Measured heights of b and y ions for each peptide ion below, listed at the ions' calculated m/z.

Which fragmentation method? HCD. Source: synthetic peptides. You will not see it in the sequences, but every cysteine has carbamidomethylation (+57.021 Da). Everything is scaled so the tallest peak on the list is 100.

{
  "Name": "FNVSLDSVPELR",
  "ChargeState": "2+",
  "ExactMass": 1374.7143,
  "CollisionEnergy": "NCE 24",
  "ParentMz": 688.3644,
  "x": [175.119, 262.119, 288.203, 361.187, 417.246, 448.219, 464.759, 508.275, 514.298, 557.809, 561.303, 613.367, 614.830, 676.330, 700.399, 763.362, 815.426, 862.430, 928.510, 1015.542, 1088.526, 1114.610, 1201.610, 1228.653],
  "relInt": [4, 100, 7, 36, 2, 14, 1, 1, 87, 8, 8, 12, 2, 7, 28, 3, 61, 9, 31, 75, 1, 24, 1, 1],
  "ann": ["y1", "b2", "y2", "b3", "y3", "b4", "y8++", "y9++", "y4", "y10++", "b5", "y5", "y11++", "b6", "y6", "b7", "y7", "b8", "y8", "y9", "b10", "y10", "b11", "y11"]
}

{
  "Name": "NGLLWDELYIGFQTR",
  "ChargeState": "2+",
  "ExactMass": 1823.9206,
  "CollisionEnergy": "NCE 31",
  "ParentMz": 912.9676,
  "x": [172.072, 175.119, 276.167, 285.156, 398.240, 404.225, 551.294, 584.319, 608.315, 721.399, 828.389, 884.462, 941.473, 997.547, 1104.536, 1126.589, 1241.616, 1427.695, 1540.779],
  "relInt": [31, 8, 5, 100, 13, 10, 7, 6, 48, 31, 3, 42, 2, 25, 2, 28, 52, 48, 20],
  "ann": ["b2", "y1", "y2", "b3", "b4", "y3", "y4", "b5", "y5", "y6", "b7", "y7", "b8", "y8", "b9", "y9", "y10", "y11", "y12"]
}

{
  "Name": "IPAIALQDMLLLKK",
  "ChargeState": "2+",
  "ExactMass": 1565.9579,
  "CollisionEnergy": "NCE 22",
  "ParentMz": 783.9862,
  "x": [147.113, 211.144, 275.208, 395.265, 466.302, 579.386, 678.918, 727.444, 745.500, 822.472, 860.527, 988.586, 1101.670, 1172.707, 1179.681, 1292.765, 1356.828],
  "relInt": [9, 6, 18, 18, 21, 9, 6, 100, 26, 21, 8, 19, 19, 34, 23, 9, 8],
  "ann": ["y1", "b2", "y2", "b4", "b5", "b6", "y12++", "y13++", "y6", "b8", "y7", "y8", "y9", "y10", "b11", "b12", "y12"]
}

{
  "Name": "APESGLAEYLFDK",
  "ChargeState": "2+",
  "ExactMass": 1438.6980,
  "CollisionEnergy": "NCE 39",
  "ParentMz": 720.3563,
  "x": [147.113, 169.097, 262.140, 298.140, 385.172, 409.208, 442.193, 522.292, 555.277, 626.314, 636.311, 684.838, 685.356, 755.357, 814.398, 885.435, 918.420, 998.519, 1055.541, 1142.573, 1271.615, 1368.668],
  "relInt": [51, 95, 97, 28, 6, 100, 6, 49, 9, 2, 1, 4, 33, 4, 14, 25, 2, 6, 12, 29, 17, 1],
  "ann": ["y1", "b2", "y2", "b3", "b4", "y3", "b5", "y4", "b6", "b7", "y11++", "y12++", "y5", "b8", "y6", "y7", "b9", "y8", "y9", "y10", "y11", "y12"]
}

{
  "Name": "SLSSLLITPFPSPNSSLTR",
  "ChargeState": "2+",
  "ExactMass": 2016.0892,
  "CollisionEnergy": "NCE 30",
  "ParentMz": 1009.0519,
  "x": [175.119, 201.123, 288.155, 488.271, 553.285, 601.356, 714.440, 958.495, 1202.616, 1303.664, 1416.748, 1529.832],
  "relInt": [5, 14, 6, 12, 5, 17, 9, 29, 100, 57, 18, 10],
  "ann": ["y1", "b2", "b3", "b5", "y10++", "b6", "b7", "y9", "y11", "y12", "y13", "y14"]
}